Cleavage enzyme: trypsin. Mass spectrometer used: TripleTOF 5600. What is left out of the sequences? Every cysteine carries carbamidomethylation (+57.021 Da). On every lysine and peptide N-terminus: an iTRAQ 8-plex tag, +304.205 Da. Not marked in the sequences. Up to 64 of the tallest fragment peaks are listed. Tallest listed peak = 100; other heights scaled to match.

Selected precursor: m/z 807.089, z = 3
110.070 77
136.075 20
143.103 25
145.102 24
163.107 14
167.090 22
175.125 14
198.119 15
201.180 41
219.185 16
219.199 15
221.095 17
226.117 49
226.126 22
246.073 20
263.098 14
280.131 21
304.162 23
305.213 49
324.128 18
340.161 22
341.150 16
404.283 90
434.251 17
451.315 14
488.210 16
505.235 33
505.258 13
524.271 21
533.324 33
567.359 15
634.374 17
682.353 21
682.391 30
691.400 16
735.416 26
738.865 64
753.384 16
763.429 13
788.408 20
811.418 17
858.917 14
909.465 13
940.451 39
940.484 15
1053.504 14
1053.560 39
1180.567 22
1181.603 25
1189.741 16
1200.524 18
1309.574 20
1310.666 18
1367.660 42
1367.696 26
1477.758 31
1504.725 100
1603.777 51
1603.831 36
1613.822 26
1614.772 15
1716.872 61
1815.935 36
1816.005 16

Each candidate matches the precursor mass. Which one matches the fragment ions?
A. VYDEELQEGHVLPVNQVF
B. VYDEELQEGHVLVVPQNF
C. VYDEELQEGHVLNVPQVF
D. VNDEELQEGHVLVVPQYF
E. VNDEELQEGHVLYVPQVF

B = VYDEELQEGHVLVVPQNF.

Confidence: near certain, 99%
Fragment annotation: 280.13 (y2+) | 505.24 (y4+) | 404.28 (b1+) | 811.42 (b4+) | 940.45 (b5+) | 1053.56 (b6+) | 1181.60 (b7+) | 1310.67 (b8+) | 1367.66 (b9+) | 1504.73 (b10+) | 1603.78 (b11+) | 1716.87 (b12+) | 1815.94 (b13+) | 263.10 (y2-NH3+) | 488.21 (y4-NH3+) | 226.12 (int(PQ)) | 340.16 (int(PQN)) | 110.07 (immonium H) | 136.08 (immonium Y) | 305.21 (intact tag)